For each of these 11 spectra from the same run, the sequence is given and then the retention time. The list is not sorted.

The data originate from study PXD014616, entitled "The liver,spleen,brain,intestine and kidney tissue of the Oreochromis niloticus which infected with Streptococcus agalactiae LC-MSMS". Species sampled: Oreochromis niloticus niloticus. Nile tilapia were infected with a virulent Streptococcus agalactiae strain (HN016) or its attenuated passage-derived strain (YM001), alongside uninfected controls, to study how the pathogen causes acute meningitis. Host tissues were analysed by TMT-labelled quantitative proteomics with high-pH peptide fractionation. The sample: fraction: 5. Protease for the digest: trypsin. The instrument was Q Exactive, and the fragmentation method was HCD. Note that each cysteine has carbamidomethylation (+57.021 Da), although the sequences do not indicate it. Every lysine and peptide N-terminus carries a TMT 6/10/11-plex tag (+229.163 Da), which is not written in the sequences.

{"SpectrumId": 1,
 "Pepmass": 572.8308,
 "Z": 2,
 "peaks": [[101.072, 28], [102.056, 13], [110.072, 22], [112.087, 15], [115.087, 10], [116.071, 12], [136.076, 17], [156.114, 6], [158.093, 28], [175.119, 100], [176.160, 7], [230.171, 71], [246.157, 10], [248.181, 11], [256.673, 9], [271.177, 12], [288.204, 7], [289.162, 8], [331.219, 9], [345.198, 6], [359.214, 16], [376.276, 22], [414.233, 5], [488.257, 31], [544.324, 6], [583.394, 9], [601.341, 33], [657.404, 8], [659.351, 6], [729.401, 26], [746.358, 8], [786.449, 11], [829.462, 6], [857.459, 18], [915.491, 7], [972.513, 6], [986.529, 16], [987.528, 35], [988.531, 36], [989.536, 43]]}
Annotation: y1 = 175.119, y2 = 288.204, y4 = 544.324, y5 = 657.404, y6 = 786.449, b1 = 359.214, b2 = 488.257, b3 = 601.341, b4 = 729.401, b5 = 857.459, y1-NH3 = 158.093, y2-NH3 = 271.177, a1 = 331.219, a5 = 829.462, imm. Q = 101.072, imm. E = 102.056, imm. R-NH3 = 112.087, tag ion = 230.171
Putative IDs:
- EEIQQLR - 0.85
- EELQQIR - 0.15
Mass alone cannot separate the I and L versions.
Recorded at 33.8 min

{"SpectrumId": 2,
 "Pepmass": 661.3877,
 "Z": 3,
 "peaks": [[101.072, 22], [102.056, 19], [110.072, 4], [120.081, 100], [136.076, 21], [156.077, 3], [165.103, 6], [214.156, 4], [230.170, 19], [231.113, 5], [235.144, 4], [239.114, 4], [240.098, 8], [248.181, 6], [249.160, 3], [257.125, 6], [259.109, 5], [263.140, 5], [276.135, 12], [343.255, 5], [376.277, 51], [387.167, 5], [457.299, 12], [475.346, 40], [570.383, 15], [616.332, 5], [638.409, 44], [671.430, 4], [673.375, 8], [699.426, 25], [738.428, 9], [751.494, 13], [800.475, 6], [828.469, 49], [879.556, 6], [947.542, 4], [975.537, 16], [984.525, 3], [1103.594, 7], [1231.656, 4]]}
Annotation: y1 = 376.277, y2 = 475.346, y3 = 638.409, y4 = 751.494, y5 = 879.556, b1 = 343.255, b2 = 457.299, b3 = 570.383, b4 = 699.426, b5 = 828.469, b6 = 975.537, b7 = 1103.594, b8 = 1231.656, a4 = 671.430, a5 = 800.475, a6 = 947.542, int. YV-CO = 235.144, int. QQ = 257.125, int. YV = 263.140, int. FQ = 276.135, imm. Q = 101.072, imm. E = 102.056, imm. F = 120.081, imm. Y = 136.076, tag ion = 230.170
Putative IDs:
- LNLEEFQQLYVK - 0.99
Recorded at 83.6 min

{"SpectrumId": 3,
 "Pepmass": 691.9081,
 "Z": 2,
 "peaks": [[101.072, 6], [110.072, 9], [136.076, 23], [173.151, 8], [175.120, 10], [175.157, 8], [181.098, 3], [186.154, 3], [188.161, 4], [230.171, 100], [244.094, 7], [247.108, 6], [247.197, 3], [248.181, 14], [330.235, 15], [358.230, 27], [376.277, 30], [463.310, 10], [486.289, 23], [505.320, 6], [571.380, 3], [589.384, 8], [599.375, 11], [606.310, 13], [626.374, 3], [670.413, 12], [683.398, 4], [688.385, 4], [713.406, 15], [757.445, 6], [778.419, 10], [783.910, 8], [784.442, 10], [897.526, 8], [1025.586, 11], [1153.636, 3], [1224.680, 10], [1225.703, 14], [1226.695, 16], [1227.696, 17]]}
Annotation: y1 = 376.277, y2 = 463.310, y3 = 626.374, y4 = 713.406, y5 = 784.442, y6 = 897.526, y7 = 1025.586, b1 = 358.230, b2 = 486.289, b3 = 599.375, b4 = 670.413, b5 = 757.445, a1 = 330.235, a3 = 571.380, prec-NH3^2 = 683.398, imm. Q = 101.072, imm. Y = 136.076, tag ion = 230.171
Putative IDs:
- QQLASYSK - 0.99
Recorded at 37.0 min

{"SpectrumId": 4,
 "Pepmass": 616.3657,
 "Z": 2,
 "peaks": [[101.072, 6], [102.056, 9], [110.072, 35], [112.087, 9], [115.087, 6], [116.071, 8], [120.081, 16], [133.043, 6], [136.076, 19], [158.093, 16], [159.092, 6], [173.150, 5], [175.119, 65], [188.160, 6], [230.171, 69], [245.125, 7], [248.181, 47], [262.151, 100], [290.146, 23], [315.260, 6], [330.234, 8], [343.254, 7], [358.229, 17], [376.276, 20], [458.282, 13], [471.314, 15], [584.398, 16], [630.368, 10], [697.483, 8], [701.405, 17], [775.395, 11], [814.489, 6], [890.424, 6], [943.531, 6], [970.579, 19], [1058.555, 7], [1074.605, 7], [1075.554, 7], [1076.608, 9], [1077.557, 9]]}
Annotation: y1 = 175.119, y2 = 262.151, b1 = 358.229, b2 = 471.314, b3 = 584.398, b4 = 697.483, b7 = 970.579, y1-NH3 = 158.093, y2-NH3 = 245.125, a1 = 330.234, imm. Q = 101.072, imm. R-NH3 = 112.087, tag ion = 230.171
Putative IDs:
- QLLLSADSR - 0.99
Probably mixed in: LDTAALEDR, 2+, precursor 616.84. Ions: y2 = 290.146, b2 = 458.282, b4 = 630.368, b5 = 701.405, y7 = 775.395, b6 = 814.489, y8 = 890.424, b7 = 943.531, b8 = 1058.555
Recorded at 47.5 min

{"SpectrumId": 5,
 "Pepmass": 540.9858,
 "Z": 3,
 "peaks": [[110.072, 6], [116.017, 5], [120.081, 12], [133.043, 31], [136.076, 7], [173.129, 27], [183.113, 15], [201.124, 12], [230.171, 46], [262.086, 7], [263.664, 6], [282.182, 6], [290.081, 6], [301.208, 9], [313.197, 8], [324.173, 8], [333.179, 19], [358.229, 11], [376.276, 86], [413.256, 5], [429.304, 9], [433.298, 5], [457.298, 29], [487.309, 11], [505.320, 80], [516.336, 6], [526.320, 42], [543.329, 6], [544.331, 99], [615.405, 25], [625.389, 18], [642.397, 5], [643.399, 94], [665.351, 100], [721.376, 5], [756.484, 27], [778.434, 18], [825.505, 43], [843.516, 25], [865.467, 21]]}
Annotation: y1 = 376.276, y2 = 505.320, y3 = 665.351, y3^2 = 333.179, y4 = 778.434, y5 = 865.467, b1 = 301.208, b2 = 358.229, b3 = 457.298, b4 = 544.331, b5 = 643.399, b6 = 756.484, b7 = 843.516, y2-H2O = 487.309, y3-H2O^2 = 324.173, b4-H2O = 526.320, b5-H2O = 625.389, b7-H2O = 825.505, a3 = 429.304, a4 = 516.336, a5 = 615.405, int. LS-CO = 173.129, int. LS-H2O = 183.113, int. LS = 201.124, int. CE-CO = 262.086, int. CE = 290.081, imm. C(cam) = 133.043, tag ion = 230.171
Putative IDs:
- AGVSVLSLCEK - 0.99
Recorded at 60.1 min

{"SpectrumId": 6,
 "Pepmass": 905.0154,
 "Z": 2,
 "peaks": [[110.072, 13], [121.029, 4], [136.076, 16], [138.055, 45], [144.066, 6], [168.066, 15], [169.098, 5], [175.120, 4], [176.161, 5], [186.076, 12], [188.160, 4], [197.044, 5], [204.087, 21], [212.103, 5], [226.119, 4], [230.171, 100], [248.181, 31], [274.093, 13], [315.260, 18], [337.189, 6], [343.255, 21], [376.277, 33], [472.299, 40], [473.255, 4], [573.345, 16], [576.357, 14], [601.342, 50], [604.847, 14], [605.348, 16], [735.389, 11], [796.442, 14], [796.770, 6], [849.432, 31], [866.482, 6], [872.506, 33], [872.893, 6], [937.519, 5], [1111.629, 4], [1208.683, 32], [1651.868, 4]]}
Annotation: y1 = 376.277, y3 = 576.357, y6 = 872.506, y9 = 1111.629, y10 = 1208.683, y10^2 = 604.847, b1 = 343.255, b2 = 472.299, b3 = 601.342, b6 = 866.482, b7 = 937.519, a1 = 315.260, a3 = 573.345, int. PA = 169.098, int. PPAA = 337.189, tag ion = 230.171, y10^2+i = 605.348
Putative IDs:
- IEEPPAAPAQAEK - 0.99
Recorded at 41.8 min

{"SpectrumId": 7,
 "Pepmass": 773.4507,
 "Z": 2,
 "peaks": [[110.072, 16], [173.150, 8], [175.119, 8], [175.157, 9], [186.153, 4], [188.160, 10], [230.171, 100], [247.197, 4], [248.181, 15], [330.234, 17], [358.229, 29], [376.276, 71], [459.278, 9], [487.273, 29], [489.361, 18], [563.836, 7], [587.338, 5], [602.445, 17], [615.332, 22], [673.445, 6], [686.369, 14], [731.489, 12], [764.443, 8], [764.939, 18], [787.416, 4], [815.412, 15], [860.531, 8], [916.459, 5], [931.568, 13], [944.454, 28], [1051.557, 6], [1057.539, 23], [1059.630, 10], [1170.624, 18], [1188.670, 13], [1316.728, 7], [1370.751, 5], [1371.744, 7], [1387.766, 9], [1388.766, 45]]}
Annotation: y1 = 376.276, y2 = 489.361, y3 = 602.445, y4 = 731.489, y5 = 860.531, y6 = 931.568, y7 = 1059.630, y8 = 1188.670, b1 = 358.229, b2 = 487.273, b3 = 615.332, b4 = 686.369, b5 = 815.412, b6 = 944.454, b7 = 1057.539, b8 = 1170.624, a1 = 330.234, a2 = 459.278, a3 = 587.338, a5 = 787.416, a6 = 916.459, prec-H2O^2 = 764.443, prec-NH3^2 = 764.939, tag ion = 230.171
Putative IDs:
- QEQAEELIK - 0.99
Recorded at 47.5 min

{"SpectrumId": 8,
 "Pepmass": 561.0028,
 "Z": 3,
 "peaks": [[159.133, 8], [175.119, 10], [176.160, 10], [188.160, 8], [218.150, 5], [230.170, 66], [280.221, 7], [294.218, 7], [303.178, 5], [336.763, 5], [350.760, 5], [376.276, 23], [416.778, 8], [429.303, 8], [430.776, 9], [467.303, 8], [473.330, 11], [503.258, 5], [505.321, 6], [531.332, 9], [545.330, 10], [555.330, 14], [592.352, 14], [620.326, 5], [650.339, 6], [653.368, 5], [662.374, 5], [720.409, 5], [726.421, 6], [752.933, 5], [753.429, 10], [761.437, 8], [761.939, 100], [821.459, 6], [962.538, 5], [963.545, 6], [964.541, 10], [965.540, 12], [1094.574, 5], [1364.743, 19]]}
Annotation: y1 = 376.276, y2 = 505.321, y3 = 592.352, y4 = 720.409, y5 = 821.459, y7 = 1094.574, b1^2 = 294.218, b2^2 = 350.760, b3^2 = 430.776, b5^2 = 545.330, b7^2 = 653.368, prec-NH3^3 = 555.330, tag ion = 230.170
Putative IDs:
- KLCTQSEK - 0.99
Recorded at 25.8 min

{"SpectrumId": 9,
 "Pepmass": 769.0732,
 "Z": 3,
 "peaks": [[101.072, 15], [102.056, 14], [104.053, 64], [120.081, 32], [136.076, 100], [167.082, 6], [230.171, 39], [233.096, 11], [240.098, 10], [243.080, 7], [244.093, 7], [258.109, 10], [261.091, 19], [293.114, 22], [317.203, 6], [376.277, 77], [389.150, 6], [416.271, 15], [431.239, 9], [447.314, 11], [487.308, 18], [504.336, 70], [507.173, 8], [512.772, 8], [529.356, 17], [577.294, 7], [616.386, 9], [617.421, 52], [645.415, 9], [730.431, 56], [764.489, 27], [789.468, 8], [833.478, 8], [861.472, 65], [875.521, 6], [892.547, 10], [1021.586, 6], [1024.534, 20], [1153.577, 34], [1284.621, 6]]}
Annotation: y1 = 376.277, y2 = 504.336, y3 = 617.421, y4 = 764.489, y5 = 892.547, y6 = 1021.586, b1 = 317.203, b2 = 416.271, b3 = 529.356, b4 = 616.386, b5 = 730.431, b6 = 861.472, b7 = 1024.534, b8 = 1153.577, b9 = 1284.621, y2-NH3 = 487.308, y5-NH3 = 875.521, a6 = 833.478, int. EM-CO = 233.096, int. EQ-H2O = 240.098, int. EM-H2O = 243.080, int. EQ = 258.109, int. EM = 261.091, int. YE = 293.114, int. MEQ = 389.150, imm. Q = 101.072, imm. E = 102.056, imm. M = 104.053, imm. F = 120.081, imm. Y = 136.076, tag ion = 230.171
Putative IDs:
- SVLSNMYEMEQFLQK - 0.99
Recorded at 89.3 min

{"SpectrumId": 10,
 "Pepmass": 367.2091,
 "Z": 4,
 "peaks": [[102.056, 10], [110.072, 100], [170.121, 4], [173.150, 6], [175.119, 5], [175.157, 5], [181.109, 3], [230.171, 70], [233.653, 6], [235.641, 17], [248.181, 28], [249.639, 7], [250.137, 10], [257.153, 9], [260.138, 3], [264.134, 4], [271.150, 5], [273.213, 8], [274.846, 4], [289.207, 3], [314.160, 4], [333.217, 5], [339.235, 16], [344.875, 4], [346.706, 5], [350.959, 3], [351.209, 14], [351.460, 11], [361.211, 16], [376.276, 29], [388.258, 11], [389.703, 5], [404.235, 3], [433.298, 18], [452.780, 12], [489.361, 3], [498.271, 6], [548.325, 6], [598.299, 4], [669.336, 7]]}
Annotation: y1 = 376.276, y2 = 433.298, b2^2 = 264.134, b3 = 598.299, b4 = 669.336, imm. H = 110.072, tag ion = 230.171
Putative IDs:
- CHAAHLNGK - 0.98
Recorded at 15.1 min

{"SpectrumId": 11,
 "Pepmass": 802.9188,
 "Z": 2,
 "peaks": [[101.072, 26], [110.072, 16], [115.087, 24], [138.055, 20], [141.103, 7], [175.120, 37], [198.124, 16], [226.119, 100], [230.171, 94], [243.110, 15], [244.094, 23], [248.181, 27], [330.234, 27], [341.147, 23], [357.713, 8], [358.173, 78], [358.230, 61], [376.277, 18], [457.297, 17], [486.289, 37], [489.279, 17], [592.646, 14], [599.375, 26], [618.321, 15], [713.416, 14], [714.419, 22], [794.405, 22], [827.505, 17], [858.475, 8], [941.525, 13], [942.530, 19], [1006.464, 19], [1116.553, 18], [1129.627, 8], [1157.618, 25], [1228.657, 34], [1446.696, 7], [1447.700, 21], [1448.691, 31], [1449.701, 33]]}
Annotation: y1 = 175.120, y4 = 489.279, y5 = 618.321, y8 = 1006.464, b1 = 358.230, b2 = 486.289, b3 = 599.375, b5 = 858.475, b7 = 1116.553, a1 = 330.234, prec-NH3^2 = 794.405, imm. Q = 101.072, tag ion = 230.171
Putative IDs:
- QQIMQEEVQSR - 0.99
Recorded at 37.4 min